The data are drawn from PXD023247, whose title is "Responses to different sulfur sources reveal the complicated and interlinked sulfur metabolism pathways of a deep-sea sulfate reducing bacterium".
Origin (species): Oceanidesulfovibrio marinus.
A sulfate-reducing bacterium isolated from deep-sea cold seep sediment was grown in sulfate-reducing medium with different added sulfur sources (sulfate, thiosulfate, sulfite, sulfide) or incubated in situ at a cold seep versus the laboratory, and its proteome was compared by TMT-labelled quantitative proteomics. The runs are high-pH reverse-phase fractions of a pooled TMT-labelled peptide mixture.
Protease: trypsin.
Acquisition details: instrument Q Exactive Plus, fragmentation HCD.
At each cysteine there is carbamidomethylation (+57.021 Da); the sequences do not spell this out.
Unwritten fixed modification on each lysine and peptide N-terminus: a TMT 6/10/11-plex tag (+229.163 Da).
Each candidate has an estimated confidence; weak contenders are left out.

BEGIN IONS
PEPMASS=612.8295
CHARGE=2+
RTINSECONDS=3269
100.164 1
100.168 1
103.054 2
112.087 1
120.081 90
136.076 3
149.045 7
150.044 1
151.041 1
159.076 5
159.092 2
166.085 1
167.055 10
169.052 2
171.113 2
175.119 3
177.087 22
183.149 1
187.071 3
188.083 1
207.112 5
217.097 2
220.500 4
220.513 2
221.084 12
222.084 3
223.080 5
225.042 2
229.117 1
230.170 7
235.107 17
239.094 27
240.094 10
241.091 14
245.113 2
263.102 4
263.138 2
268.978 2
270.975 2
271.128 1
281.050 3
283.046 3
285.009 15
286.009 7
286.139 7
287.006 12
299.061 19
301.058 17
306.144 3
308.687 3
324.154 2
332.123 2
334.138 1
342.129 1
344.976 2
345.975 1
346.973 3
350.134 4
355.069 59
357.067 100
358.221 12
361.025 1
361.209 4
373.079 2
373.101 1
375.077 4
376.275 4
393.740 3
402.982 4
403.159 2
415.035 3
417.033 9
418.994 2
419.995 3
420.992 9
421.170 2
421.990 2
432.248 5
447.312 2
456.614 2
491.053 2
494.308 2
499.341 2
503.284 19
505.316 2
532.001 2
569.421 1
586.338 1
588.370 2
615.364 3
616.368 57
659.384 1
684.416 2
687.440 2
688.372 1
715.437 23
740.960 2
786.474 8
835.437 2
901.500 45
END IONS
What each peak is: 120.08 is imm. F; 616.37 is b4; 901.50 is b7; 715.44 is b5; 177.09 is y2; 503.28 is b3; 786.47 is b6; 286.14 is int(VAD); 230.17 is intact tag; 432.25 is b2; 159.08 is y2-H2O; 350.13 is int(DFS); 361.21 is b1; 306.14 is y3-H2O; 421.17 is y4-H2O; 332.12 is int(DFS-H2O); 324.15 is y3; 588.37 is a4; 687.44 is a5; 334.14 is int(ADF)
Ranking:
- MAALVADFSA: near certain, 99%
Molecular formula: C52[13C]4H90N11[15N]O16S
Precursor error: +1.8 ppm
Explained intensity: 39%
Backbone bonds with an ion: 8 of 9
Species: Oceanidesulfovibrio marinus
Neutral mass: 1223.644 Da